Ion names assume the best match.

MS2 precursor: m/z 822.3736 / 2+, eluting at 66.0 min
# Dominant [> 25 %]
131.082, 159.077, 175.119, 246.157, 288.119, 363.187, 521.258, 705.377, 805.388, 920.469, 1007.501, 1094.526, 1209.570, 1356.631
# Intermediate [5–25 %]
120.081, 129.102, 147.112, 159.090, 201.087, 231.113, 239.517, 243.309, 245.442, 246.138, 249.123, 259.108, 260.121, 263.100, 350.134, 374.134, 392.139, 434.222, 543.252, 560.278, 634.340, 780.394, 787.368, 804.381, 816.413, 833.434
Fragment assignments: y5 521.258, b2 159.077, b3 288.119, y12 1209.570, y11 1094.526, a2 131.082, y9 920.469, y10 1007.501, y13 1356.631, y7 705.377, y3 363.187, y6 634.340, y4 434.222, y8 833.434, imm F 120.081, y1 147.112, FDS internal 350.134, y1-H2O 129.102, y8-NH3 816.413, AE internal 201.087, a3 260.121
Best candidate: SAEFDSSSQAISASEK, probability 0.99
Modifications: none; Elemental formula: C67H106N18O30; Monoisotopic mass: 1642.7322 Da; Mass error: +0.3 ppm; Cleavages seen: 13 of 15; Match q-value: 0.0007; Termini: one end was not made by the enzyme

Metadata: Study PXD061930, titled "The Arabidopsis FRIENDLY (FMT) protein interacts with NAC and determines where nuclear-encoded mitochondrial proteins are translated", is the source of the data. Sample origin: Arabidopsis thaliana. Recorded for this sample: material: seedlings; time: 8 days growth, 6 h biotin labelling; medium: liquid medium; extract: streptavidin-purified biotinylated proteins, on-bead trypsin digest. Proteolysis was carried out with trypsin. Acquired on Q Exactive Plus.